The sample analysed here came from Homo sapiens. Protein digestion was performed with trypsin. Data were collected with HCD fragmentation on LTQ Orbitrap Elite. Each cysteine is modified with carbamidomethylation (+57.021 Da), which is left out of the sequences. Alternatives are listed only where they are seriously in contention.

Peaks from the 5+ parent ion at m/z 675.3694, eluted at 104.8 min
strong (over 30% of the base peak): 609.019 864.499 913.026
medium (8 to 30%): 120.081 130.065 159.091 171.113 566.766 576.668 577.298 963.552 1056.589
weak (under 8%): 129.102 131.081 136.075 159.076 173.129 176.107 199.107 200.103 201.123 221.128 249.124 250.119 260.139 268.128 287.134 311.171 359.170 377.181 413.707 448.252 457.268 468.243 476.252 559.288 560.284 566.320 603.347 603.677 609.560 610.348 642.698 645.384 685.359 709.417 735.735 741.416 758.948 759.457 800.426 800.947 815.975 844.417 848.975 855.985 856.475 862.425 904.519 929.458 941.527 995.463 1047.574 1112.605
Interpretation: FTQVTPTSLSAQWTPPNVQLTGYRVRVTPK (0.90)
Precursor mass error: +3.4 ppm | Share of listed intensity explained: 78% | Cleavages seen: 13 of 29 | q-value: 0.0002 | Protein: Fibronectin (FN1, P02751) | Protein positions: 1821-1850 | Neutral mass: 3371.811 Da | Order taken from the database: F1-T2, P6-S8, L9-Q12, L20-K30
Assigned peaks: {"imm F": 120.08, "y1-18": 129.10, "internal SA-28": 131.08, "imm Y": 136.08, "internal SA": 159.08, "imm W": 159.09, "internal TP-28": 171.11, "internal VT-28": 173.13, "internal TP": 199.11, "internal AQ": 200.10, "internal VT": 201.12, "a2": 221.13, "b2": 249.12, "internal SAQ": 287.13, "internal PNV": 311.17, "b3-18": 359.17, "b3": 377.18, "a4": 448.25, "b4": 476.25, "b5-18": 559.29, "y15^3": 576.67, "b5": 577.30, "y16^3": 609.02, "y17^3": 642.70, "y11^2": 645.38, "y12^2": 709.42, "y13^2": 758.95, "y14^2": 815.98, "b8-18": 844.42, "y15-17^2": 855.99, "b8": 862.43, "y15^2": 864.50, "y16-17^2": 904.52, "y16^2": 913.03, "y17^2": 963.55, "y18-18^2": 1047.57, "y18^2": 1056.59}